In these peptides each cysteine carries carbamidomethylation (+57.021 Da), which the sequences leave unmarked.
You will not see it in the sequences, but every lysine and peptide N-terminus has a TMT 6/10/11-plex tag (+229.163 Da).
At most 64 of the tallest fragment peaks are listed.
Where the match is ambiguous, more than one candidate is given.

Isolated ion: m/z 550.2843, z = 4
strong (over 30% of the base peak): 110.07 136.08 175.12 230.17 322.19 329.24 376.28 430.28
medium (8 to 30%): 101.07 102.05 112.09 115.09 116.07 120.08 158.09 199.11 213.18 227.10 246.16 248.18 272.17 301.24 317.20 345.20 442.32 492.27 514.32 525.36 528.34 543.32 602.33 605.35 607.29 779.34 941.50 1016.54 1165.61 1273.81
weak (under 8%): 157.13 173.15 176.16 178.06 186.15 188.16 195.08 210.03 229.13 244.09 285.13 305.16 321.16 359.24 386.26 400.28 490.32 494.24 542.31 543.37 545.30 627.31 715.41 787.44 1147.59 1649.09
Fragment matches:
  102.05 E immonium
  110.07 H immonium
  112.09 R-NH3 immonium
  158.09 y_1-NH3
  175.12 y_1
  229.13 y_2-NH3
  230.17 cleaved tag
  244.09 int. GDA
  246.16 y_2
  301.24 a_1
  329.24 b_1
  359.24 y_3
  430.28 y_4
  442.32 b_2
  525.36 b_3-H2O
  543.37 b_3
  545.30 y_5
  602.33 y_6
  715.41 y_7
  787.44 b_5
  941.50 y_9
Shortlist:
1. VLTEDEM[+15.9949]GHPEIGDAIAR (0.80)
2. VLTEDEMGH[+15.9949]PEIGDAIAR (0.10)
The fragments leave the site open.
Species: Homo sapiens

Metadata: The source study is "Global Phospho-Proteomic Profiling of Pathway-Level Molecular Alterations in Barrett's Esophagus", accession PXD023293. The sample was obtained from Homo sapiens. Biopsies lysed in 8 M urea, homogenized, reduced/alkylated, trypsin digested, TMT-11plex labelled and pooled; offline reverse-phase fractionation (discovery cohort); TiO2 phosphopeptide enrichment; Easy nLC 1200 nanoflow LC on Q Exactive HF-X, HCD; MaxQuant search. Experimental condition: material: esophageal biopsy; multiplexed: Barrett's esophagus, paired adjacent normal and non-Barrett's control biopsies. Proteolysis: trypsin. The mass spectrometer used for acquisition was Q Exactive HF-X. Note that fragments of known charge are reported as if singly charged.